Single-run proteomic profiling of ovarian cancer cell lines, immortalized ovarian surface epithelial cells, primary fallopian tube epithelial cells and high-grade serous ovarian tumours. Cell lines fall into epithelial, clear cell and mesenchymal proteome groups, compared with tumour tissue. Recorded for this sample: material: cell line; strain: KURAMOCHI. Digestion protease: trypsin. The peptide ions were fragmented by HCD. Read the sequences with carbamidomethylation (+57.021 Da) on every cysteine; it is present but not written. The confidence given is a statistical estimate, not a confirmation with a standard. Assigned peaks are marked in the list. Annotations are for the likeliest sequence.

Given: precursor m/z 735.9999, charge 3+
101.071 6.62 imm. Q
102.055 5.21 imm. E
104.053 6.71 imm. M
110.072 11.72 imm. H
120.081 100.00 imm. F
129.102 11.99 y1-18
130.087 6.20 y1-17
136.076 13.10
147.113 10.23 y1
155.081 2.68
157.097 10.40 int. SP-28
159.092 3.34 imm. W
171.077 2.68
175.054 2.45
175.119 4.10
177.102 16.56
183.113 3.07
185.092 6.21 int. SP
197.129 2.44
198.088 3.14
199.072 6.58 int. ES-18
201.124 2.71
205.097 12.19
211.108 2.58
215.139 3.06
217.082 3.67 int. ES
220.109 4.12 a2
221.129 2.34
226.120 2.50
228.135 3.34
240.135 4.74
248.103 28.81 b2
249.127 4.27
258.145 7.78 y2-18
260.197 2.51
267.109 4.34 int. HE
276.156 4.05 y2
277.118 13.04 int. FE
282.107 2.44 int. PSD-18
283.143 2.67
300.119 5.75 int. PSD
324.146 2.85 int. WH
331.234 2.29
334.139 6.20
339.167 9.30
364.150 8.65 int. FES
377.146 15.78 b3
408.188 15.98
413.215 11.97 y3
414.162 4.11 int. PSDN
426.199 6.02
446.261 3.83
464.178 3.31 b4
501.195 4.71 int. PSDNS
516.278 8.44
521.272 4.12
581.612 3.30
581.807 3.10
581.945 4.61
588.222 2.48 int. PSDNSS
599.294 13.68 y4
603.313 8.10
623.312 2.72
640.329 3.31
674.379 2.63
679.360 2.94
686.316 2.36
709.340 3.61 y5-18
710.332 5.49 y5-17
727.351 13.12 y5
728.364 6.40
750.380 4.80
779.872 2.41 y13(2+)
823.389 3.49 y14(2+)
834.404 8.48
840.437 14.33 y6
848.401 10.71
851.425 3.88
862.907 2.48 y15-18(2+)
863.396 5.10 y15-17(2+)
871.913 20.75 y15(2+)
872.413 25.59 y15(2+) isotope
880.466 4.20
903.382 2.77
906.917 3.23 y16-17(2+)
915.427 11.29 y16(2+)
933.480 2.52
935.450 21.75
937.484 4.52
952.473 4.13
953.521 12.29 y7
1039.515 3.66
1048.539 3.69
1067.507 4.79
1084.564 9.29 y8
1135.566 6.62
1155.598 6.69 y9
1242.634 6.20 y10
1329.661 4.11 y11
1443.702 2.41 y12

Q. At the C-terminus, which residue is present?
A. K, lysine.

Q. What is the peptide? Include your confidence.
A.
- [+43.0058]-GFESPSDNSSAMLLQWHEK (confidence 99%)

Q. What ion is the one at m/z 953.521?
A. m/z 953.521 corresponds to y7, i.e. the last 7 residues (LLQWHEK), charge 1+.

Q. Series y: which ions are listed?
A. y1, y2, y3, y4, y5, y6, y7, y8, y9, y10, y11, y12, y13, y14, y15 and y16.